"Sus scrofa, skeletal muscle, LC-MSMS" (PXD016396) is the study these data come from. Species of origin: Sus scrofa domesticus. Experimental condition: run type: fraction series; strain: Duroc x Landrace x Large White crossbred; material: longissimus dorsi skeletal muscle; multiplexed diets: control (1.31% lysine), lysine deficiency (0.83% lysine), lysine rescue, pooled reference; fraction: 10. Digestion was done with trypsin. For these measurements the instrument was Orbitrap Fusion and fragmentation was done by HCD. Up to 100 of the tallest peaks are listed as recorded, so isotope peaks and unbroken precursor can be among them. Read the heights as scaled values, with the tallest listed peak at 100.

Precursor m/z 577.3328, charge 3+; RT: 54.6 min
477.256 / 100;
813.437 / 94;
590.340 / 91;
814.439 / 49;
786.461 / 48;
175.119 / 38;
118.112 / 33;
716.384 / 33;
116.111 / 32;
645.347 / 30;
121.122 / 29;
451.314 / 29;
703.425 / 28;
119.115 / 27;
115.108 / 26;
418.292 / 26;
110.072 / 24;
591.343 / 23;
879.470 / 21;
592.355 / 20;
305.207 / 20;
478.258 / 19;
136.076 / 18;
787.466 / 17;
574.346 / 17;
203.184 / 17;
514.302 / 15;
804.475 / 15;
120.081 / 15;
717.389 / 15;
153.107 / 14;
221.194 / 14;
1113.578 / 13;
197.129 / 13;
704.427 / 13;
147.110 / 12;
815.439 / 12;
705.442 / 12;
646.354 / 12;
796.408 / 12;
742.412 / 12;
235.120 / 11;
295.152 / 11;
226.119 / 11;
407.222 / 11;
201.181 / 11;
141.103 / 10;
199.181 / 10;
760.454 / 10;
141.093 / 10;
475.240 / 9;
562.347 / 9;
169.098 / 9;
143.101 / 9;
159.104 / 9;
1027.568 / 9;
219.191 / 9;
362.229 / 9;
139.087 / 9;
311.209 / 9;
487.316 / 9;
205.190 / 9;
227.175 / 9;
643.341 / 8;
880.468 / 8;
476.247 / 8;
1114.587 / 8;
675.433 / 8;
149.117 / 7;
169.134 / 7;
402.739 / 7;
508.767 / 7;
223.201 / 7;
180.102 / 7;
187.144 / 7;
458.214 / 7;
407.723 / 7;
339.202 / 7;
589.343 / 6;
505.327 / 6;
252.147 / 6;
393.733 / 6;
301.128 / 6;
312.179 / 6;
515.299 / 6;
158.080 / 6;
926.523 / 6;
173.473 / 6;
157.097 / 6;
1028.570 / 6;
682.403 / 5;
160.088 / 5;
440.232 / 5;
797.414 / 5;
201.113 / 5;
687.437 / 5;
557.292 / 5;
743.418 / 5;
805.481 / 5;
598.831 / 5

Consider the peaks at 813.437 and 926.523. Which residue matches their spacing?
The interval measures 113.086 and matches leucine or isoleucine (L/I), residue mass 113.084.

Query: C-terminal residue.
Arginine (R)

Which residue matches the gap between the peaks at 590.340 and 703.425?
Gap: 113.085 | Match: leucine or isoleucine (L/I) | Residue mass: 113.084

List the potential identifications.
{"[iTRAQ8plex]-GDLITLPAGIYHR": "99%"}

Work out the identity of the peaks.
m/z 110.072: immonium H
m/z 115.108: reporter ion
m/z 116.111: reporter ion
m/z 118.112: reporter ion
m/z 119.115: reporter ion
m/z 121.122: reporter ion
m/z 136.076: immonium Y
m/z 141.103: internal PA-CO
m/z 169.098: internal PA
m/z 175.119: y(1)
m/z 199.181: internal LI-CO
m/z 226.119: internal PAG
m/z 227.175: internal LI
m/z 295.152: y(2)-NH3
m/z 301.128: internal YH
m/z 312.179: y(2)
m/z 339.202: internal LPAG
m/z 362.229: b(1)
m/z 407.222: y(7)^2+
m/z 407.723: y(7)^2+ M+1
m/z 458.214: y(3)-NH3
m/z 475.240: y(3)
m/z 477.256: b(2)
m/z 478.258: b(2) M+1
m/z 562.347: a(3)
m/z 590.340: b(3)
m/z 591.343: b(3) M+1
m/z 645.347: y(5)
m/z 646.354: y(5) M+1
m/z 675.433: a(4)
m/z 703.425: b(4)
m/z 704.427: b(4) M+1
m/z 716.384: y(6)
m/z 717.389: y(6) M+1
m/z 786.461: b(5)-H2O
m/z 787.466: b(5)-H2O M+1
m/z 796.408: y(7)-NH3
m/z 797.414: y(7)-NH3 M+1
m/z 804.475: b(5)
m/z 805.481: b(5) M+1
m/z 813.437: y(7)
m/z 814.439: y(7) M+1
m/z 815.439: y(7) M+2
m/z 926.523: y(8)
m/z 1027.568: y(9)
m/z 1028.570: y(9) M+1